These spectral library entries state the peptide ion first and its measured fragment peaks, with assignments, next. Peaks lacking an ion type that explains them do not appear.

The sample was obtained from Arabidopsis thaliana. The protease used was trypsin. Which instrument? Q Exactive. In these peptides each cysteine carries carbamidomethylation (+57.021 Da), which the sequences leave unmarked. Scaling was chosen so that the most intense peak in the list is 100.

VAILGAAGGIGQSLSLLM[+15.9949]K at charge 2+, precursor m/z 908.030
313.19,8 internal LGAA
407.24,8 y3
525.34,8 b6
543.35,4 y5-64
607.35,21 y5
710.42,8 b9
807.46,7 y7
928.55,16 y9-64
992.54,45 y9
1098.66,10 y11-64
1155.68,45 y12-64
1162.65,18 y11
1219.68,83 y12
1226.71,36 y13-64
1290.71,62 y13
1354.77,57 y15-64
1361.76,16 y14
1418.77,100 y15
1531.86,30 y16
Confidence in the match: firm, 99%